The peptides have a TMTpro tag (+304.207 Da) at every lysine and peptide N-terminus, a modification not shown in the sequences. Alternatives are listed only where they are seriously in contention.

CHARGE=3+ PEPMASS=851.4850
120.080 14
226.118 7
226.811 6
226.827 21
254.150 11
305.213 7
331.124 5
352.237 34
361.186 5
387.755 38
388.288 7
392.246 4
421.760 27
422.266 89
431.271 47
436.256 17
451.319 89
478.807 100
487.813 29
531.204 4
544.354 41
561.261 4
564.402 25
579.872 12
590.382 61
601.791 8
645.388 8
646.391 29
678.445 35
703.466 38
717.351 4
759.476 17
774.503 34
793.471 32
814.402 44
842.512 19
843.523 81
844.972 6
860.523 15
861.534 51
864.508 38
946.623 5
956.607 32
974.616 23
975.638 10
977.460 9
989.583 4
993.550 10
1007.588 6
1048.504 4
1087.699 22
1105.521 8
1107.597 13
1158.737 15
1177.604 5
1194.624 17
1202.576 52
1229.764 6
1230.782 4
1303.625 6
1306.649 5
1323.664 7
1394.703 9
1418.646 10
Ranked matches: {"SVVLASLLAAESNEADNLK": 0.99}
Mods: only the fixed ones; Formula: C99[13C]14H192N24[15N]4O37; Precursor mass error: -0.9 ppm; Matched intensity: 46%; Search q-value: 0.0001; Source protein: Methyl-accepting transducer domain-containing protein (B9G79_17005, A0A1Z3NCH8); Organism: Bdellovibrio bacteriovorus; Neutral mass: 2551.433 Da
Ion assignments: y1 (451.32); b6-H2O (843.52); b3 (590.38); b6 (861.53); b4 (703.47); y5 (864.51); y3 (678.45); b5 (774.50); b7-H2O (956.61); y4 (793.47); y2 (564.40); b7 (974.62); b8 (1087.70); y8 (1194.62); b9 (1158.74); y7 (1107.60); y6 (993.55); y10 (1394.70); y9 (1323.66); intact tag (305.21); b10 (1229.76); int ESN (331.12); y8-NH3 (1177.60); a7 (946.62); y9-NH3 (1306.65); b1 (392.25)

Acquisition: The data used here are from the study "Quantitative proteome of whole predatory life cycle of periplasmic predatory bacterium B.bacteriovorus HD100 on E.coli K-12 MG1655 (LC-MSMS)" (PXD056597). The material is from Bdellovibrio bacteriovorus HD100. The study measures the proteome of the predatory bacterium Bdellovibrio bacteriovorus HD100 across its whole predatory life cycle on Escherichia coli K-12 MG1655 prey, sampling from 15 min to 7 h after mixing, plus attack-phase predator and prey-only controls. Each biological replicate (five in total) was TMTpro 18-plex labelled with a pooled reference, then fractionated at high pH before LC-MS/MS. The peptides result from digestion with trypsin. Run on Orbitrap Fusion Lumos.